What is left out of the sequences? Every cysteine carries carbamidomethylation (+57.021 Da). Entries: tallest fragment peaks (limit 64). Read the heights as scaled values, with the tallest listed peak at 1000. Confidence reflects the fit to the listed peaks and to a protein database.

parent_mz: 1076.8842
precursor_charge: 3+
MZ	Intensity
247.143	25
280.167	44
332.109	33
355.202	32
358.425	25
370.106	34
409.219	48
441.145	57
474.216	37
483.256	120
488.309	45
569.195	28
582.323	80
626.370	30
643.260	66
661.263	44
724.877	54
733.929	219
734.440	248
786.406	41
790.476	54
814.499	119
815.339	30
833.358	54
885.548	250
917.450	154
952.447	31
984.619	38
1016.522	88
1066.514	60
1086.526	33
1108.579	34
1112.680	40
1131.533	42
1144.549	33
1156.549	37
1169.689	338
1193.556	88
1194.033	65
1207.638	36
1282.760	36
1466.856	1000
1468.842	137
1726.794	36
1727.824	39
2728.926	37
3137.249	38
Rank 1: SEDDTLTADVESASEVLPSLGQVAVQVEVIK
Posterior probability: 90%
Calculated monoisotopic mass: 3227.6297 Da; Precursor mass error: +0.3 ppm; Share of listed intensity explained: 60%; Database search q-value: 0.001; Protein's organism: Danio rerio; Measured neutral mass: 3227.631 Da; Order not shown by the fragments: S1-D3, D4-L6, T7-A8, D9-V16, P18-S19, V25-V27, E28-K31
Marked peaks: 332.109 [b3], 483.256 [internal PSLGQ], 488.309 [y4], 582.323 [internal PSLGQV], 643.260 [b6-H2O], 661.263 [b6], 733.929 [y14 2+], 790.476 [y15 2+], 814.499 [y7], 815.339 [b8-H2O], 833.358 [b8], 885.548 [y8], 984.619 [y9], 1112.680 [y10], 1169.689 [y11], 1282.760 [y12], 1466.856 [y14]

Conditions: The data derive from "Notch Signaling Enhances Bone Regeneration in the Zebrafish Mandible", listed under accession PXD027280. Organism of origin: Danio rerio. The sample: material: regenerating mandible tissue. Digested with trypsin. The spectra were recorded on Q Exactive HF. Fragment peaks have been charge-reduced to 1+ wherever their charge could be determined.